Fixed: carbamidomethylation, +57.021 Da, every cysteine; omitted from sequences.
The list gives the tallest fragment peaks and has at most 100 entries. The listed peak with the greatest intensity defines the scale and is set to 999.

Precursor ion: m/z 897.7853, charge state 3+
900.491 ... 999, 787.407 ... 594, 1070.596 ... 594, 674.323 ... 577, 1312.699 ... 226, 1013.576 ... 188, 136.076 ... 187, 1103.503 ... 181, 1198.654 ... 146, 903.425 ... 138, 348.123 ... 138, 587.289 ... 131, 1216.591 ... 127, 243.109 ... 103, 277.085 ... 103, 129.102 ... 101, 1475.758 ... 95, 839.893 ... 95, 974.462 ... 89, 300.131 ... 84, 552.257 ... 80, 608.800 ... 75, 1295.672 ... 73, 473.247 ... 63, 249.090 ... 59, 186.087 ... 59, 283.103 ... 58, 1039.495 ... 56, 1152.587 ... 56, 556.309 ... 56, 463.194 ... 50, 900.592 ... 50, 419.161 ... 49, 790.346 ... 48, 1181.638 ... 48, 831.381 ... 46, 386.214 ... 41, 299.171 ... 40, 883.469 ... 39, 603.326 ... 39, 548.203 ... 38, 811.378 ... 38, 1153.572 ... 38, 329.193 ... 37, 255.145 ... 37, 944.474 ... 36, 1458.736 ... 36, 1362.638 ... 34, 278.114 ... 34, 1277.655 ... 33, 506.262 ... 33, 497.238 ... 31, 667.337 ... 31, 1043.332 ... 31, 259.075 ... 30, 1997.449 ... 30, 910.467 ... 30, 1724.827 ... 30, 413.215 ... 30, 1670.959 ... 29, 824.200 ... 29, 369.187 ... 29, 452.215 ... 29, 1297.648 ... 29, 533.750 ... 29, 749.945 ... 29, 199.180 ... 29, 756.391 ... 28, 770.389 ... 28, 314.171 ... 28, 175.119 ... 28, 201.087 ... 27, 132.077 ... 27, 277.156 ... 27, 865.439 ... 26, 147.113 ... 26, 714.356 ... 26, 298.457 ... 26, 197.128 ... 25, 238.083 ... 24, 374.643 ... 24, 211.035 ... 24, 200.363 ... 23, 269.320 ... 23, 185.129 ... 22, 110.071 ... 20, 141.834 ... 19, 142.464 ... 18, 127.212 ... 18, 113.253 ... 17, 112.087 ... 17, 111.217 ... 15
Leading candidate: M(ox)EAAEKNIAELYNQGILISNSGGPR 99%
Calculated monoisotopic mass: 2690.3334 Da
Bonds covered: 21 of 24
Order not shown by the fragments: M1-E2, K6-N7, G23-P24
What each peak is: {"900.491": "y9", "787.407": "y8", "1070.596": "y11", "674.323": "y7", "1312.699": "y13", "1013.576": "y10", "136.076": "immonium Y", "1103.503": "b10", "1198.654": "y12", "903.425": "b8", "348.123": "b3", "587.289": "y6", "1216.591": "b11", "243.109": "internal NQ", "277.085": "b2", "1475.758": "y14", "839.893": "b15²⁺", "974.462": "b9", "300.131": "internal NQG", "552.257": "b10²⁺", "608.800": "b11²⁺", "1295.672": "y13-NH3", "473.247": "y5", "249.090": "a2", "186.087": "internal QG", "1039.495": "b10-CH4SO", "1152.587": "b11-CH4SO", "463.194": "internal YNQG", "419.161": "b4", "790.346": "b7", "1181.638": "y12-NH3", "831.381": "b15-NH3²⁺", "386.214": "y4", "299.171": "internal NIA", "883.469": "y9-NH3", "548.203": "b5", "811.378": "b14²⁺", "1153.572": "b21²⁺", "329.193": "y3", "255.145": "y2-NH3", "1458.736": "y14-NH3", "1362.638": "b12-NH3", "278.114": "internal YN", "259.075": "b2-H2O", "910.467": "b9-CH4SO", "413.215": "internal NQGI", "369.187": "y4-NH3", "452.215": "b8²⁺", "314.171": "internal IAE", "175.119": "y1", "201.087": "internal EA", "277.156": "internal LY", "185.129": "internal IA", "112.087": "immonium R-NH3"}

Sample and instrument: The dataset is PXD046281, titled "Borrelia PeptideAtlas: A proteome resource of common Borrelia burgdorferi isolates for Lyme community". Biological source: Borreliella burgdorferi. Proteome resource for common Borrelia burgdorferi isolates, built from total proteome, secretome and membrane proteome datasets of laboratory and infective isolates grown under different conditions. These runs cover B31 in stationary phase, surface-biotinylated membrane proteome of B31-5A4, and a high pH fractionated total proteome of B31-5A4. Conditions of this sample: run type: fraction series; strain: B31-5A4; extract: total proteome, high pH reversed-phase fractionation; fraction: fraction 7.